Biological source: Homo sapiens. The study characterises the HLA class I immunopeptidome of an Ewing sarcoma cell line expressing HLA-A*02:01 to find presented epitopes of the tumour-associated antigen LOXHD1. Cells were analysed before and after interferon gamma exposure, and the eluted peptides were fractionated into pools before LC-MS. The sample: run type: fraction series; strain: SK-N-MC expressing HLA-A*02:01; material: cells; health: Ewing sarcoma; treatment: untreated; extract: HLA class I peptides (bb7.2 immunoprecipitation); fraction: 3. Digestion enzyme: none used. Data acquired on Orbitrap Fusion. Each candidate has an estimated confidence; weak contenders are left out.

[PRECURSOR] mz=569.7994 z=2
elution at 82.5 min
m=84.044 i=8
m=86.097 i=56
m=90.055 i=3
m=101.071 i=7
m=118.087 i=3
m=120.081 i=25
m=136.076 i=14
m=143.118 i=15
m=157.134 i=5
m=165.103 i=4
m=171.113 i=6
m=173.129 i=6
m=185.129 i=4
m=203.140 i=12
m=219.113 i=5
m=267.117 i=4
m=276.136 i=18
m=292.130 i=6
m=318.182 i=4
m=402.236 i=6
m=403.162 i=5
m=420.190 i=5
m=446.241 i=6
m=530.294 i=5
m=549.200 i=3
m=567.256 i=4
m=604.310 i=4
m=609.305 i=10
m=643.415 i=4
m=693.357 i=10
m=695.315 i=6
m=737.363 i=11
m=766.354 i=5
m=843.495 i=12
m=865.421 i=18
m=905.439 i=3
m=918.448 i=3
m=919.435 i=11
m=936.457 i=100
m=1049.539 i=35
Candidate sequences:
1) GIFQYQQALA (very strong)
Error: +2.1 ppm; Intensity explained: 85%; Cleavages seen: 8 of 9; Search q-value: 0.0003; Protein match: Muscleblind-like protein 1 (MBNL1, Q9NR56); Observed mass: 1137.584 Da; Residues whose order the peaks leave open: G1-I2
Fragment assignments:
Q-NH3 immonium: 84.044
L/I immonium: 86.097
y1: 90.055
Q immonium: 101.071
F immonium: 120.081
Y immonium: 136.076
a2: 143.118
b2: 171.113
y2-H2O: 185.129
y2: 203.140
internal-FQ: 276.136
internal-QY: 292.130
b3: 318.182
y4: 402.236
internal-QYQ: 420.190
b4: 446.241
y5: 530.294
internal-FQYQ: 567.256
b5: 609.305
y6: 693.357
b6: 737.363
b7: 865.421
b8-H2O: 918.448
b8-NH3: 919.435
b8: 936.457
b9: 1049.539